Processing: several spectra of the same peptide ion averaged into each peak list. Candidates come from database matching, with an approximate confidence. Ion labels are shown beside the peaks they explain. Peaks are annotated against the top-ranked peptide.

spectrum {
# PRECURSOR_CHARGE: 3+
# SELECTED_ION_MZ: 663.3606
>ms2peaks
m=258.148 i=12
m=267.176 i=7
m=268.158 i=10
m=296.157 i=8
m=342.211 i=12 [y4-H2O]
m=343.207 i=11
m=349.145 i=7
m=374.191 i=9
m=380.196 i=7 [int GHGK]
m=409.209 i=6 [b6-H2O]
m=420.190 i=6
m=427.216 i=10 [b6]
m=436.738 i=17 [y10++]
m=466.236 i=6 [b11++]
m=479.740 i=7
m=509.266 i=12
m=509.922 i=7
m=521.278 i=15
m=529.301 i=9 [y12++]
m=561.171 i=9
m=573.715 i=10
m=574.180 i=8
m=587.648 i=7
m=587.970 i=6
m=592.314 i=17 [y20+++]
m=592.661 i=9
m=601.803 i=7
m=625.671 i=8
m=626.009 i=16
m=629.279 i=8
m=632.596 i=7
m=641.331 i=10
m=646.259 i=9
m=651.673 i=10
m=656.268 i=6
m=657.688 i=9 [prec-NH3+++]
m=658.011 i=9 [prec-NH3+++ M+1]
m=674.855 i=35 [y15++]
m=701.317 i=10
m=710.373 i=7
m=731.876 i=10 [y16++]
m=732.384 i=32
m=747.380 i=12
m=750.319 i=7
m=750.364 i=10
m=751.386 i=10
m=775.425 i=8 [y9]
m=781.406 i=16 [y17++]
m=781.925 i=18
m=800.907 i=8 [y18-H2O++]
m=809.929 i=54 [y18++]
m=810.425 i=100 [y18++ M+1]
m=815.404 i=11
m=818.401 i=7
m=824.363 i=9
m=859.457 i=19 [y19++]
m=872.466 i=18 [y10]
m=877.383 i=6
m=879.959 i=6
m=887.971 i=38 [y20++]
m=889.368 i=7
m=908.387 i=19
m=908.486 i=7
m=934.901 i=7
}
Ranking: {"GGVGVGVNPGHGKPGGTTVGVGK": "90%"}
Calculated mass: 1987.0599 Da; Share of listed intensity explained: 49%; Cleavages seen: 9 of 22

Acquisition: Species sampled: Zea mays. Note that fragmentation was by CID.